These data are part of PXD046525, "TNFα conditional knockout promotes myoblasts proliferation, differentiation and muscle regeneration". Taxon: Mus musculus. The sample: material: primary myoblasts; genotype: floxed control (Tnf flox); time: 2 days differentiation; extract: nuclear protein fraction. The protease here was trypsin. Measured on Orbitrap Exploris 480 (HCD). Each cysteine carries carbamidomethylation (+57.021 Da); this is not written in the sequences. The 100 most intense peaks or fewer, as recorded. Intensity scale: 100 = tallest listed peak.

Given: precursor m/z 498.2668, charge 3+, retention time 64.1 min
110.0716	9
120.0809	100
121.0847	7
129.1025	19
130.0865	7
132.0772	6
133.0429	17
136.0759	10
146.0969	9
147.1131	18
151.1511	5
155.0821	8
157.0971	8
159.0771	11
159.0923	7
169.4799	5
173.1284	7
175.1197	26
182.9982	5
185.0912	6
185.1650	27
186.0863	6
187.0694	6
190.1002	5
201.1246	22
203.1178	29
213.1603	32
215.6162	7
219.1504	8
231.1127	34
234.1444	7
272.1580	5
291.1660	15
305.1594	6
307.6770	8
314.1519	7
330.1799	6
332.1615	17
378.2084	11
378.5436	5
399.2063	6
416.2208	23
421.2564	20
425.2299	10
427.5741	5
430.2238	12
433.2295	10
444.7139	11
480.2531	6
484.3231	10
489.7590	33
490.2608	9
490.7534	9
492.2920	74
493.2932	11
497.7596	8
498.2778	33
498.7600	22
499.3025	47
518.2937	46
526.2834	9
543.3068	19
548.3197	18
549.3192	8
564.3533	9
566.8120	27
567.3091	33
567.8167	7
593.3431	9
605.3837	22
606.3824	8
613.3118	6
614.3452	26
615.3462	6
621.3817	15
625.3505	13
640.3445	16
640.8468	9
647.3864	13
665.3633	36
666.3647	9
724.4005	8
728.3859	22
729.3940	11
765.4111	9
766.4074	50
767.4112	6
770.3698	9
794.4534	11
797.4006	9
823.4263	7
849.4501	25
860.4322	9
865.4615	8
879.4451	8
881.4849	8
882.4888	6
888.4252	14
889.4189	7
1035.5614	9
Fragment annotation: 175.1197: y1 +R, 421.2564: y3 +VF, 492.2920: y4 +A, 605.3837: y5 +L, 765.4111: y6 +C, 879.4451: y7 +N, 430.2238: b3 +RLC, 215.6162: b3^2+, 543.3068: b4 +L, 272.1580: b4^2+, 614.3452: b5 +A, 307.6770: b5^2+, 728.3859: b6 +N, 888.4252: b7 +C, 444.7139: b7^2+, 305.1594: y2-NH3, 526.2834: b4-NH3, 120.0809: imm F, 133.0429: imm C(cam), 121.0847: imm F isotope, 493.2932: y4 isotope, 606.3824: y5 isotope, 615.3462: b5 isotope, 729.3940: b6 isotope
Candidate: RLCLANCLAVFR (0.99)
Mods: only the fixed ones
Calculated mass: 1491.7803 Da
Mass error: -1.1 ppm
Cleavages seen: 8 of 11
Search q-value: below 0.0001
Observed mass: 1491.779 Da